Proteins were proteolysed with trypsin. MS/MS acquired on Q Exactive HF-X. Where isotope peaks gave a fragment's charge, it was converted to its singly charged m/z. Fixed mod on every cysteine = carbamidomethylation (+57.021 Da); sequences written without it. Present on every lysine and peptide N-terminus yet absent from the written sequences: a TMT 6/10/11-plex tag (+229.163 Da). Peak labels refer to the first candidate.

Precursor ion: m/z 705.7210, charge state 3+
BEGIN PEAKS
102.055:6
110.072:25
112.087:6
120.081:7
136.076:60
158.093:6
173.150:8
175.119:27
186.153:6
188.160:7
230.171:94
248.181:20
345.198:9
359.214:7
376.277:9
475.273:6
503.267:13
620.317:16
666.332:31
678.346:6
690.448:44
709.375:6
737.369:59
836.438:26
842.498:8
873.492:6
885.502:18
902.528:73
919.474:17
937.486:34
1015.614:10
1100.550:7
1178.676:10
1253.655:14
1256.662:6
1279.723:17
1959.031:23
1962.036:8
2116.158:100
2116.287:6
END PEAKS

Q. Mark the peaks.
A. 112.087 [immonium R-NH3], 136.076 [immonium Y], 158.093 [y(1)-NH3], 175.119 [y(1)], 230.171 [whole tag], 345.198 [b(1)], 475.273 [a(3)], 503.267 [b(3)], 666.332 [b(4)], 690.448 [y(4)], 709.375 [a(5)], 737.369 [b(5)], 836.438 [b(6)], 885.502 [y(6)-NH3], 902.528 [y(6)], 919.474 [b(7)-H2O], 937.486 [b(7)], 1015.614 [y(7)], 1100.550 [b(8)], 1178.676 [y(8)], 1279.723 [y(9)]

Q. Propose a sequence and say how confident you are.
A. DGTYAVTYIPDKTGR, probability 99%

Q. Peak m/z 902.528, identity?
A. m/z 902.528 is labelled y(6), which refers to the last 6 residues (PDKTGR), charge 1+.

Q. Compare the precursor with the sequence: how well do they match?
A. The theoretical m/z is 705.7211, which gives an error of -0.1 ppm.

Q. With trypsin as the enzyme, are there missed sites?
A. Missed sites: 1, after K12.

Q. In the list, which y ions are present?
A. y1, y4, y6, y7, y8 and y9.